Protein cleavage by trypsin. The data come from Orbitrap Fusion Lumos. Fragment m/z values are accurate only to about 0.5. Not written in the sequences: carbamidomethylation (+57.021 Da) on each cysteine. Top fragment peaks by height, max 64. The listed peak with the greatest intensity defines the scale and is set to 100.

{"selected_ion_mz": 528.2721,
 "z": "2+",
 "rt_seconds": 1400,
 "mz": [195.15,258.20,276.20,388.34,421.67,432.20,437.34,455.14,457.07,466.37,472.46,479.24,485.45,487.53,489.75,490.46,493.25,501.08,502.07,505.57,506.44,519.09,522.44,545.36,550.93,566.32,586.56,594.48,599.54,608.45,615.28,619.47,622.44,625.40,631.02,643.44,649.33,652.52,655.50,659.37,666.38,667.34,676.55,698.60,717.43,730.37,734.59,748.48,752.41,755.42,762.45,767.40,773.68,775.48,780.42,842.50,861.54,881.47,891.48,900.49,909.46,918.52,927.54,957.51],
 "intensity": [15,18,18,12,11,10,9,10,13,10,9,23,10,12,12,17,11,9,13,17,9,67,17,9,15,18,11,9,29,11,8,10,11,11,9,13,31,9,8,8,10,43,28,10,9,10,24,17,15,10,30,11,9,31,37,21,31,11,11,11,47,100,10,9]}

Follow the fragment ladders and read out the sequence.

A precursor at m/z 528.2721 with charge 2+ means a neutral mass of 1054.530 Da.

Starting from water plus a proton (19.018), the y series reads from the C-terminus:
y2 276.20: +257.18 = a gap that may be A + W, or C(+57.02) + P, or E + K/Q, or R + T (this step gives no order)
y4 490.46: +214.26 = a gap that may be D + V, or L/I + T (this step gives no order)
y5 619.47: +129.01 = E
y6 748.48: +129.01 = E
y7 861.54: +113.06 = L/I
y8 918.52: +56.98 = G
Gap between the last y ion and the whole peptide (MH+): 137.02 = H

b ladder, read from the N-terminal end, beginning with a proton (1.007):
b2 195.15: +194.14 = a gap that may be G + H, or P + P (this step gives no order)
b4 437.34: +242.19 = a gap that may be E + L/I, or K/Q + N (this step gives no order)
b5 566.32: +128.98 = E
b6 667.34: +101.02 = T
b7 780.42: +113.08 = L/I
b8 909.46: +129.04 = E
What remains between the final b ion and the whole peptide (MH+, less water)? 128.07 = K/Q

HGLEETIEK is the matched peptide, and its calculated mass is 1054.529 Da. The masses do not tell L from I or K from Q, so that choice is not read from the ladders.

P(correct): 0.99
Labelled peaks:
m/z 918.52: y8
m/z 519.09: precursor-H2O²⁺
m/z 909.46: b8
m/z 667.34: b6
m/z 780.42: b7
m/z 649.33: b6-H2O
m/z 861.54: y7
m/z 762.45: b7-H2O
m/z 276.20: y2
m/z 566.32: b5
m/z 258.20: y2-H2O
m/z 490.46: y4
m/z 748.48: y6
m/z 195.15: b2
m/z 900.49: y8-H2O
m/z 891.48: b8-H2O
m/z 619.47: y5
m/z 730.37: y6-H2O
m/z 437.34: b4